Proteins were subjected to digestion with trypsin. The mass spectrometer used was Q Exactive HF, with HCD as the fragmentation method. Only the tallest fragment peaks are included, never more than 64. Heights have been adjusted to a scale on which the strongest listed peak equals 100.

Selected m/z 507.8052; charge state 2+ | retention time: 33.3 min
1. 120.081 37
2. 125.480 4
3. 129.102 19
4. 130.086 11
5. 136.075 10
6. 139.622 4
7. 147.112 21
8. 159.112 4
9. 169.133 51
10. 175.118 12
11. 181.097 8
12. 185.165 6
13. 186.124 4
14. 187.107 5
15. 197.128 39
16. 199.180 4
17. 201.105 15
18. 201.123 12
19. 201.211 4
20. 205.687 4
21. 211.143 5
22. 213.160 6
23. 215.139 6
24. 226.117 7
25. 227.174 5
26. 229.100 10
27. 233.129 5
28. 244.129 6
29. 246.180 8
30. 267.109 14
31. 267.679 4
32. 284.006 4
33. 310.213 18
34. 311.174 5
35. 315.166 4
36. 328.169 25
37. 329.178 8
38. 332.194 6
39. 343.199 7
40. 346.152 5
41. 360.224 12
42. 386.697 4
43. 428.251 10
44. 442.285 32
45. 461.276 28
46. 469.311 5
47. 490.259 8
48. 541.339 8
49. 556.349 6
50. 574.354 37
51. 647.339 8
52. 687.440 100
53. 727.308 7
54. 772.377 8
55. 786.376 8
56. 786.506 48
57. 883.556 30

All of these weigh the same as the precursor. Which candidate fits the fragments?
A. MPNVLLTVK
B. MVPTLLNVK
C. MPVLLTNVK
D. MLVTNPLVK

(C)

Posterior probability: 99%
Peak labels: 147.112 -> y_1, 246.180 -> y_2, 360.224 -> y_3, 461.276 -> y_4, 574.354 -> y_5, 687.440 -> y_6, 786.506 -> y_7, 883.556 -> y_8, 442.285 -> y_8++, 229.100 -> b_2, 328.169 -> b_3, 129.102 -> y_1-H2O, 130.086 -> y_1-NH3, 343.199 -> y_3-NH3, 556.349 -> y_5-H2O, 201.105 -> a_2, 169.133 -> int PV-CO, 185.165 -> int VL-CO, 197.128 -> int PV, 199.180 -> int LL-CO, 213.160 -> int VL, 215.139 -> int LT, 227.174 -> int LL, 310.213 -> int PVL, 315.166 -> int TNV, 329.178 -> int LTN, 428.251 -> int LTNV